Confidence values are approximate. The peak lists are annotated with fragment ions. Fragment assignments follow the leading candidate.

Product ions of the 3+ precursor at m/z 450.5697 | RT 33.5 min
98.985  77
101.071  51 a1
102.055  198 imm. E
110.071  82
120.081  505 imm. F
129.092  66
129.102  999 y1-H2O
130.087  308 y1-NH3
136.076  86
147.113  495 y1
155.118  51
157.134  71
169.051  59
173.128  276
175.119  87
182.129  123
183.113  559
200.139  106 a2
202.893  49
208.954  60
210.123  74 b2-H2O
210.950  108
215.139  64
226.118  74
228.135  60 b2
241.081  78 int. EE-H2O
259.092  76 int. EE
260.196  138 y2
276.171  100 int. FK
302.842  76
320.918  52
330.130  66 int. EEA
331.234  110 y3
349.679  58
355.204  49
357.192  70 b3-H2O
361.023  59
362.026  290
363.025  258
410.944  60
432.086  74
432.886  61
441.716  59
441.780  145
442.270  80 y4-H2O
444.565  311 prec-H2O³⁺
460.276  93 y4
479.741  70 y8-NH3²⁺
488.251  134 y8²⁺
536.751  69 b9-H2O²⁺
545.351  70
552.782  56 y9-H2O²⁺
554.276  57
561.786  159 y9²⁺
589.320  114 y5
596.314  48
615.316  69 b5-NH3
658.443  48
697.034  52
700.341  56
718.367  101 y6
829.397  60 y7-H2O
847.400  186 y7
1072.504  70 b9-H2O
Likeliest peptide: QVFKEEEEAIK, probability 99%
Share of listed intensity explained: 59%
Backbone bonds with an ion: 9 of 10
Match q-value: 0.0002
Protein match: E3 ubiquitin-protein ligase MYCBP2 (Mycbp2, Q7TPH6)
Protein positions: 4372-4382
Residues whose order the peaks leave open: Q1-V2

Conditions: Biological source: Mus musculus. Sample details: strain: NRAS-mutated mouse melanoma cells; material: cultured melanoma cells; medium: HAM F-12 with 10% fetal bovine serum; extract: anti-ARAF immunoprecipitation, on-bead tryptic digest. The peptides come from proteins digested with trypsin. Instrument: Q Exactive HF-X, HCD.